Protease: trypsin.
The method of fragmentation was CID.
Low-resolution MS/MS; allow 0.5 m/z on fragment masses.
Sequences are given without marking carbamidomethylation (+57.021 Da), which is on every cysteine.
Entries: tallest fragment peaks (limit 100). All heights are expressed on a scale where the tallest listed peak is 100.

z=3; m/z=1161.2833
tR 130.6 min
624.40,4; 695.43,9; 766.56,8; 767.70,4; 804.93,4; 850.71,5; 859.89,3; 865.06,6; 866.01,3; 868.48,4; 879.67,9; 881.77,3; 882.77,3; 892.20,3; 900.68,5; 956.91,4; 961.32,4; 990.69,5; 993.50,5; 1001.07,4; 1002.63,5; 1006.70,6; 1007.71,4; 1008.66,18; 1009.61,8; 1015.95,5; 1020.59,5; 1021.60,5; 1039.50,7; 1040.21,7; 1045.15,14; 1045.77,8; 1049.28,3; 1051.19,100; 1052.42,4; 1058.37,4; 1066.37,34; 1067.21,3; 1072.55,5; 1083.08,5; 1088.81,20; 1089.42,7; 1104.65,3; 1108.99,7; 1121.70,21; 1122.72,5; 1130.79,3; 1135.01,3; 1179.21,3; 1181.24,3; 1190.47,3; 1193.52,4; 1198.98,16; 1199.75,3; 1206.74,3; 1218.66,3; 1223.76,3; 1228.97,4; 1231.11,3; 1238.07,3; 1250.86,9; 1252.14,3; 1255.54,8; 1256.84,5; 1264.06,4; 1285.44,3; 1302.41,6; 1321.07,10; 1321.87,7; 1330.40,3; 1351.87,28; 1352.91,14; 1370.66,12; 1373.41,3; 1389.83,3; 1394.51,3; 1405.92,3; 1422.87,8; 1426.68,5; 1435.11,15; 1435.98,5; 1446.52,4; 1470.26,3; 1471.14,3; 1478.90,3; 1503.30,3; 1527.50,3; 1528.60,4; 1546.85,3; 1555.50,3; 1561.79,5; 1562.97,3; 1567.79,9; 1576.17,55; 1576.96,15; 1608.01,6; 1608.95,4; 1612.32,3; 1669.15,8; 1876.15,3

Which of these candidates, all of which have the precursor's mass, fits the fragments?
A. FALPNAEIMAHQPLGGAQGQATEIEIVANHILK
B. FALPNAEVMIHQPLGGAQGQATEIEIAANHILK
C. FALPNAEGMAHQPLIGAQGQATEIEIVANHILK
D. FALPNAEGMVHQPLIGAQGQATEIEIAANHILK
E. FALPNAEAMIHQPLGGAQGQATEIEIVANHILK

Candidate B: FALPNAEVMIHQPLGGAQGQATEIEIAANHILK. Matched b and y ions stand at 16 for A, 30 for B, 15 for C, 25 for D and 16 for E.

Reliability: 99%
Ions assigned:
- 624.40: y5
- 695.43: y6
- 766.56: y7
- 767.70: y7 iso1
- 879.67: y8
- 990.69: y9-H2O
- 1008.66: y9
- 1009.61: y9 iso1
- 1045.15: y30-H2O^3
- 1051.19: y30^3
- 1066.37: y21^2 or b21^2
- 1088.81: y31^3
- 1121.70: y10
- 1122.72: y10 iso1
- 1181.24: b23^2
- 1198.98: y23^2
- 1206.74: b11-NH3
- 1223.76: b11
- 1250.86: y11
- 1255.54: y24^2
- 1302.41: b25^2
- 1321.07: y25^2
- 1351.87: y12
- 1352.91: y12 iso1
- 1370.66: y26^2
- 1422.87: y13
- 1435.11: y27^2
- 1527.50: y29^2
- 1555.50: b30^2
- 1576.17: y30^2
- 1608.01: y15
- 1608.95: y15 iso1